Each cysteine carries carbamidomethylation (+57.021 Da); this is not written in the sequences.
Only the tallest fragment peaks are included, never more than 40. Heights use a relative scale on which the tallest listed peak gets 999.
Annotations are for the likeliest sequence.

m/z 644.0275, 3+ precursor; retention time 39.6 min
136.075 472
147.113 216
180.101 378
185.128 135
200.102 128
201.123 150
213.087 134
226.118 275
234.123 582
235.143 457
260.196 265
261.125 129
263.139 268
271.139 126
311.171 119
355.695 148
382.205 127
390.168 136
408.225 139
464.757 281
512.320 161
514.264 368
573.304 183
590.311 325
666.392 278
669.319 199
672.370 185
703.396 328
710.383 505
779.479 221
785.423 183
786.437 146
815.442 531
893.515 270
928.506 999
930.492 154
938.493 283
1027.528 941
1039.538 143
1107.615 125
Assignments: {"147.11": "y1", "710.38": "y6", "355.70": "y6++", "938.49": "y8", "512.32": "b5", "666.39": "b7", "779.48": "b8", "893.52": "b9", "1107.62": "b11", "382.21": "b4-NH3", "271.14": "int(GVN)"}
Candidate sequences: {"KGVNLPGINVDLPHISEK": 0.90}
Mods: none; Explained intensity: 22%

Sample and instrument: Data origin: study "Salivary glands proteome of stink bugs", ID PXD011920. Experimental condition: material: salivary glands (mature females); extract: soluble protein, trypsin digest. The protein sample was treated with trypsin for digestion. Instrument of acquisition: Q Exactive Plus.